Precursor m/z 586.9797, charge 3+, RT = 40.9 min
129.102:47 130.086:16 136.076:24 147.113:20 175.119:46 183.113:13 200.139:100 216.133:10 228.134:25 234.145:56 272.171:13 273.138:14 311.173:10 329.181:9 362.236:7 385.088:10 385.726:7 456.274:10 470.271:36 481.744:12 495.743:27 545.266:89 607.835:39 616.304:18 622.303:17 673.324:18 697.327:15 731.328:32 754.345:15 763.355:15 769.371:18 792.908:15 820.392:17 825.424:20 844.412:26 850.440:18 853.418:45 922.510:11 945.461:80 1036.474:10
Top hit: RRPSLLSEFQPGSER
Confidence: highly likely
Mods: none
Molecular formula: C75H123N25O24
Mass error: -0.0 ppm
Matched intensity: 29%
From protein: Nuclear receptor corepressor 2 (Ncor2, Q9WU42)
Labelled peaks:
175.119 y1
545.266 y5
273.138 y5++
673.324 y6
820.392 y7
1036.474 y9
362.236 b6++
470.271 b8++
607.835 b10++
792.908 b14++
922.510 b8-NH3
Apparently also in the isolation window: NITLDDASAPR, charge 2, m/z 586.80; its peaks: b2 228.134, y2 272.171, b3 329.181, y6 616.304, y7 731.328, y8 844.412, y9 945.461

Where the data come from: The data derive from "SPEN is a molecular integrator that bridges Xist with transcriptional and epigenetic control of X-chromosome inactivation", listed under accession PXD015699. The sample material stems from Mus musculus. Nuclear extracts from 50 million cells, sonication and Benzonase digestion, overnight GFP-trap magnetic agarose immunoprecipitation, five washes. Sample details: material: nuclear extract; extract: GFP-trap immunoprecipitate. Enzyme used for proteolysis: trypsin. Tandem mass spectra were obtained on Q Exactive HF-X by means of HCD fragmentation.